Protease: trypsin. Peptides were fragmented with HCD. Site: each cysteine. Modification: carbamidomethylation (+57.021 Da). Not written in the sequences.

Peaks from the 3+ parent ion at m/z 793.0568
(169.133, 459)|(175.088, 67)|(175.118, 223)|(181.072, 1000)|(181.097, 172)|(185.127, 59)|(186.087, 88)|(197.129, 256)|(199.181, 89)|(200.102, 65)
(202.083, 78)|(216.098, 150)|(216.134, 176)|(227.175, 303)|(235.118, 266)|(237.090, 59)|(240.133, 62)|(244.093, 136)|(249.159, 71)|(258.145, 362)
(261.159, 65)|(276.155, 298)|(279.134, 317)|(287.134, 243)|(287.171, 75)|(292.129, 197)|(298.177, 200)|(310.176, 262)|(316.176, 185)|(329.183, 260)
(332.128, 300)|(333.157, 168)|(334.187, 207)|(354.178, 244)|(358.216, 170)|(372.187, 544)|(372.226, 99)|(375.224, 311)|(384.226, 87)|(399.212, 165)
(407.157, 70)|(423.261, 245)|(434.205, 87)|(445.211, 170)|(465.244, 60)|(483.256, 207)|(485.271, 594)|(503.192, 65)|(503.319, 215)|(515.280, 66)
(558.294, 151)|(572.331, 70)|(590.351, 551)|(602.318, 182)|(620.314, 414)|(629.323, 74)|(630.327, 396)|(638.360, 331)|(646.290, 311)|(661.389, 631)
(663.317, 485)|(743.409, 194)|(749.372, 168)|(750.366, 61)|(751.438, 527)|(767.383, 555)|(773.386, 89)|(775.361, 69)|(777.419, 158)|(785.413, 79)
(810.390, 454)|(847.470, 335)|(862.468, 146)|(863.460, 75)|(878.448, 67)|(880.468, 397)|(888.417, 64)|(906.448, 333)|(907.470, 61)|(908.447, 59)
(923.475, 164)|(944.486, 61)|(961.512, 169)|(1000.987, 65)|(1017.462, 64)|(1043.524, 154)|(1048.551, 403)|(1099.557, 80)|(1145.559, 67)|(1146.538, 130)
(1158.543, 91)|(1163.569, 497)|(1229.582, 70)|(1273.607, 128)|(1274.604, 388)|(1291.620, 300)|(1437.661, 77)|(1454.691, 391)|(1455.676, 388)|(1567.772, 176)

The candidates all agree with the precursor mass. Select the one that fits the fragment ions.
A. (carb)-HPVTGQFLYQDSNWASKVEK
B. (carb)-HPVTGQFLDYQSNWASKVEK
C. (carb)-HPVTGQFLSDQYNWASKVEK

A, (carb)-HPVTGQFLYQDSNWASKVEK.

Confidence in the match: 0.99
Annotation: 181.072 b1, 258.145 y2-H2O, 276.155 y2, 287.134 internal TGQ, 287.171 internal ASK, 298.177 internal PVT, 333.157 internal GQF, 375.224 y3, 407.157 internal YQD, 434.205 internal TGQF, 483.256 internal PVTGQ, 503.192 internal DSNW, 503.319 y4, 590.351 y5, 630.327 internal PVTGQF, 646.290 b6-NH3, 661.389 y6, 663.317 b6, 810.390 b7, 847.470 y7, 906.448 b8-NH3, 923.475 b8, 944.486 y8-NH3, 961.512 y8, 1000.987 y17++, 1048.551 y9, 1145.559 y10-H2O, 1146.538 y10-NH3, 1163.569 y10, 1273.607 y11-H2O, 1274.604 y11-NH3, 1291.620 y11, 1437.661 y12-NH3, 1454.691 y12, 1567.772 y13